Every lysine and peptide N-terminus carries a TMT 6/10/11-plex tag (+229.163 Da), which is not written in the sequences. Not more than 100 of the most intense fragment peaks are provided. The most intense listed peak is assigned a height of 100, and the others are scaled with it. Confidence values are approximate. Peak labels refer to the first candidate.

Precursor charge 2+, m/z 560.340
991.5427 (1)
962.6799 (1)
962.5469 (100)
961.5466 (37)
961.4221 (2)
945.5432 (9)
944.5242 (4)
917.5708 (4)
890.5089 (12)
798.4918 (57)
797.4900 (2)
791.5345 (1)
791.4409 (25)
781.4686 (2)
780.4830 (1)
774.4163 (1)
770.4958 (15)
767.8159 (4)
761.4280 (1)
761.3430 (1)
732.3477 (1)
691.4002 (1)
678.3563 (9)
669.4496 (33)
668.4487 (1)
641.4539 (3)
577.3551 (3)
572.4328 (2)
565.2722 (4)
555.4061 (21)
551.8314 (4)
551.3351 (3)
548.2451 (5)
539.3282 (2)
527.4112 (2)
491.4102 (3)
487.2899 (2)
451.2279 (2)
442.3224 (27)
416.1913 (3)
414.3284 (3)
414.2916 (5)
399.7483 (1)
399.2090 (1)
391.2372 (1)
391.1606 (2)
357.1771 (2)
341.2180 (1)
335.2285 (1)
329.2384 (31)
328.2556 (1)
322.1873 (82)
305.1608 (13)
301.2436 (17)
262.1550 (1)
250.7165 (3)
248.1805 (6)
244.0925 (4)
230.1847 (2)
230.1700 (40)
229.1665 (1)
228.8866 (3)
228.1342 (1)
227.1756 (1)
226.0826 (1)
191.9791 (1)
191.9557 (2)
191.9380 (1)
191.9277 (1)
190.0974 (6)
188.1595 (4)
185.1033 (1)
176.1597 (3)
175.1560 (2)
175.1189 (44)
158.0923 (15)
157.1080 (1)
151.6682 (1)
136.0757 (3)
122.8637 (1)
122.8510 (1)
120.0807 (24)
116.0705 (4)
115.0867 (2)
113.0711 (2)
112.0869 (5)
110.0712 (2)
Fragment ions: y1 +R (175.12) | y2 +F (322.19) | y3 +E (451.23) | y4 +N (565.27) | y5 +L (678.36) | y6 +I (791.44) | b1 +V (329.24) | b2 +I (442.32) | b3 +L (555.41) | b4 +N (669.45) | b5 +E (798.49) | y1-H2O (157.11) | y1-NH3 (158.09) | y2-NH3 (305.16) | y4-NH3 (548.25) | y6-NH3 (774.42) | b5-H2O (780.48) | b5-NH3 (781.47) | a1 (301.24) | a2 (414.33) | a3 (527.41) | a4 (641.45) | a5 (770.50) | p-H2O++ (551.34) | p-NH3++ (551.83) | int(NE-H2O) (226.08) | int(IL) (227.18) | int(LN) (228.13) | int(NE) (244.09) | int(ILN) (341.22) | int(LNE) (357.18) | int(NEF) (391.16) | immonium R-NH3 (112.09) | immonium F (120.08) | cleaved tag (230.17)
Match: VILNEFR [confident, 99%]
Calculated monoisotopic mass: 1118.6651 Da
Share of listed intensity explained: 66%
Backbone bonds with an ion: 6 of 6
Source protein: ABC transporter permease (BWR10_07805, A0A0J6WUH4)
Protein positions: 24-30
Protein's organism: Lacticaseibacillus rhamnosus
Observed mass: 1118.665 Da

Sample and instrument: The biological material was derived from Lacticaseibacillus rhamnosus. Sample details: strain: BS-Pro-8 (KCTC 15876BP); material: bacterial vesicles (extracellular vesicles and cell-derived vesicles, pooled); method: TMT 6-plex, nano-LC C18, Orbitrap Exploris 480; tmt channels: extracellular vesicles and cell-derived vesicles. Digestion enzyme: trypsin. The experiment used HCD for fragmentation.